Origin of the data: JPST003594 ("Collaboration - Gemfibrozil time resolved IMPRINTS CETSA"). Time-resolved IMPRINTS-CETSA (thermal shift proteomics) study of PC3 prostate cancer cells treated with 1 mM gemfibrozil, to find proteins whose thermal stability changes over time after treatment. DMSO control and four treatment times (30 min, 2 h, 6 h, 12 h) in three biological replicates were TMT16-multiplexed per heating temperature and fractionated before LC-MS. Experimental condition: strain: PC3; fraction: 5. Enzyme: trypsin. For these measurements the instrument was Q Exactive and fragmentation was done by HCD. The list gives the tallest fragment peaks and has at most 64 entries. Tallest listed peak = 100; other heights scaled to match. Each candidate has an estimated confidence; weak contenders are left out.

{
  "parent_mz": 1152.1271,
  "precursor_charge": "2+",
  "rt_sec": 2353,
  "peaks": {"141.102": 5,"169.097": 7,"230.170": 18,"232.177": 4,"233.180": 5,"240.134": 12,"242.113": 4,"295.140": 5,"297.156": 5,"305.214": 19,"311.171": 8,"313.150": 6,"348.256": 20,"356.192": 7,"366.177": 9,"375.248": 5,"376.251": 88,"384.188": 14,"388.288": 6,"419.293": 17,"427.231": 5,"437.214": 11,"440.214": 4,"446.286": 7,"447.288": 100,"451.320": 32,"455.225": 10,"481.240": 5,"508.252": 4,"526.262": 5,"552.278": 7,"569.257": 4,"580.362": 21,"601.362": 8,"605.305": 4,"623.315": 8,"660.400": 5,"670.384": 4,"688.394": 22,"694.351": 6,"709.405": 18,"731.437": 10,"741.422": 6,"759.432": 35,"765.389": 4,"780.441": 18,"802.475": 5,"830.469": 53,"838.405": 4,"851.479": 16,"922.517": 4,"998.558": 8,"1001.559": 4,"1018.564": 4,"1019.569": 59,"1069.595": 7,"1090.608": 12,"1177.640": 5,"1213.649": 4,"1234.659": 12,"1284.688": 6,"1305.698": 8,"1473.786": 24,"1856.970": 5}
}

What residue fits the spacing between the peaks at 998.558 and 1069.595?
Peak-to-peak difference 71.037; matches alanine (A), residue mass 71.037.

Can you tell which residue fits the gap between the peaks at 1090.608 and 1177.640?
The residue matching the gap of 87.032 is serine (S), residue mass 87.032.

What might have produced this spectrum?
1) [TMTpro]-AAPGSAAPAAGSAPAAAEEK[TMTpro] - near certain

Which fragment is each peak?
141.102 AP-CO internal
169.097 AP internal
240.134 AAP internal
242.113 PGS internal
297.156 PAAG internal
305.214 tag ion
311.171 AAPA internal
313.150 APGS internal
348.256 a1
376.251 b1
384.188 PGSAA internal
419.293 a2
440.214 PAAAE internal
447.288 b2
451.320 y1
455.225 PAAGSA internal
481.240 PGSAAP internal
569.257 PAAAEE internal
580.362 y2
601.362 b4
660.400 a5
670.384 b5-H2O
688.394 b5
709.405 y3
731.437 a6
741.422 b6-H2O
759.432 b6
780.441 y4
802.475 a7
830.469 b7
851.479 y5
922.517 y6
998.558 b9
1001.559 y7-H2O
1019.569 y7
1069.595 b10
1090.608 y8
1177.640 y9
1213.649 b12
1234.659 y10
1284.688 b13
1305.698 y11
1473.786 y13
1856.970 y18

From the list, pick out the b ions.
b1, b2, b4, b5, b6, b7, b9, b10, b12 and b13.